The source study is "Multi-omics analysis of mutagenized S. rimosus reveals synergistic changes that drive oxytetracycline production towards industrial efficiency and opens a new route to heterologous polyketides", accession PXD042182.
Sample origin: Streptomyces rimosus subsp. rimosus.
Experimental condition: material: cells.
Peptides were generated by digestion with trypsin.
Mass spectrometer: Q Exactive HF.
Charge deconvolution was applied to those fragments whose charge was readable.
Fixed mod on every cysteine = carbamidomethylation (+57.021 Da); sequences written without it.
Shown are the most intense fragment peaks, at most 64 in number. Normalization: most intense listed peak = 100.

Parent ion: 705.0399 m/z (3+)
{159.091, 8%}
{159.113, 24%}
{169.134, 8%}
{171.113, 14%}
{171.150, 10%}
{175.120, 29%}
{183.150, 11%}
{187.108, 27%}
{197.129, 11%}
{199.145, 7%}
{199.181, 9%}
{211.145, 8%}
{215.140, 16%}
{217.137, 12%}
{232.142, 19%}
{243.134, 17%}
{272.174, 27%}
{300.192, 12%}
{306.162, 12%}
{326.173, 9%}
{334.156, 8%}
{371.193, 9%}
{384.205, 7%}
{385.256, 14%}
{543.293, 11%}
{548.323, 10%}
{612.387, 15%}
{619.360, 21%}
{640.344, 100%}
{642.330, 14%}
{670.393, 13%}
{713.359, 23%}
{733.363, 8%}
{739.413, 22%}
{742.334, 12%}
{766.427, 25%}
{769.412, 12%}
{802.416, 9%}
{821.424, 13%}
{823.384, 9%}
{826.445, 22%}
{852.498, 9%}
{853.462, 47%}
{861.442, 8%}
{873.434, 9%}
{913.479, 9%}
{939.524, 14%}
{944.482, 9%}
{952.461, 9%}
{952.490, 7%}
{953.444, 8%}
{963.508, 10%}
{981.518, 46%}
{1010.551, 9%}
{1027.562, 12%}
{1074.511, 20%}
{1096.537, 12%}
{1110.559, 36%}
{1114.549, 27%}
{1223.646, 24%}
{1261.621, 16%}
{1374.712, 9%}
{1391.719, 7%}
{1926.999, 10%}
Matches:
  RADVEAALSGSGFLVPPVDGR (confidence 0.99)
Mods: none
Chemical formula: C92H149N27O30
Cleavages seen: 11 of 20
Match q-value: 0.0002
From protein: Coproporphyrinogen III oxidase (hemY1, A0ABY3YW87)
Species: Streptomyces rimosus
Precursor neutral mass: 2112.098 Da
Order not shown by the fragments: R1-A6, G10-G12, P17-D19
Fragment assignments: y6 (640.344), y1 (175.120), b12 (1114.549), b7 (713.359), y7 (739.413), b8 (826.445), y2 (232.142), b13 (1261.621), b6 (642.330), b12-18 (1096.537), y5 (543.293), b14 (1374.712), y8 (852.498), b9 (913.479), VEAA internal (371.193), b10-18 (952.490)